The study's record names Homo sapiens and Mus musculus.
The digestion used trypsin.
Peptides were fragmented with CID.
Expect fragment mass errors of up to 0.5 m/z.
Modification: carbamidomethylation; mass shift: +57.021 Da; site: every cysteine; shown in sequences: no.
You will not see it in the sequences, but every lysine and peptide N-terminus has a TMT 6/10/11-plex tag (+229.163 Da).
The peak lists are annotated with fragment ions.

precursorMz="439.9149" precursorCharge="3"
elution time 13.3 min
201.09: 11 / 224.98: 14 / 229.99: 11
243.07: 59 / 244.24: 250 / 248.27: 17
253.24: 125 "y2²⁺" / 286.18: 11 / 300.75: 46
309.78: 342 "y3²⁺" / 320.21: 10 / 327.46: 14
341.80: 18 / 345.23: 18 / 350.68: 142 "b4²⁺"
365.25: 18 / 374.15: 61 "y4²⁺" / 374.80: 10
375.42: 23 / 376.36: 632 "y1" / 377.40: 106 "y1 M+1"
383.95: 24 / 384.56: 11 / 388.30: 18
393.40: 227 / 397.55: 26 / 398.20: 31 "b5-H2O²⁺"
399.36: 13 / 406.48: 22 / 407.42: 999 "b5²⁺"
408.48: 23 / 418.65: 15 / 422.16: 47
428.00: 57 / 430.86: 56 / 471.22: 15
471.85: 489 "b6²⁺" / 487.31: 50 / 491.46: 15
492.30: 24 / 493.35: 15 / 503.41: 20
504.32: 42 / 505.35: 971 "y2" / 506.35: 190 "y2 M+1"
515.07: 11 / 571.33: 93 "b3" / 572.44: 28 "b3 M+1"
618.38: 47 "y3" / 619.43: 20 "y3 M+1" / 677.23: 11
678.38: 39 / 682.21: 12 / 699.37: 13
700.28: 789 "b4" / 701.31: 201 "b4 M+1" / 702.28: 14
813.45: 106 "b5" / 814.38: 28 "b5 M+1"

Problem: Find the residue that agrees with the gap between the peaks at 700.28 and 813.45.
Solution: Observed difference: 113.17. Matching residue: leucine or isoleucine (L/I). Residue mass: 113.08.

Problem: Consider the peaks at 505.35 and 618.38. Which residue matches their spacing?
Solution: Difference 113.03, in line with leucine or isoleucine (L/I) (residue mass 113.08).

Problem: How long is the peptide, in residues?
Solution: It contains 7 residues.

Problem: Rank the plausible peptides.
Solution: DPEEIEK
Chance of being right: 0.98

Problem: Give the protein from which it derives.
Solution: Small ribosomal subunit protein uS2B (RPSA2, A0A8I5KQE6, Homo sapiens), residues 206 to 212; the same sequence is also encoded elsewhere (other genes: 4).

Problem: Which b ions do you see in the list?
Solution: b3, b4, b5 and b6.

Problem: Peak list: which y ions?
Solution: y1, y2, y3 and y4.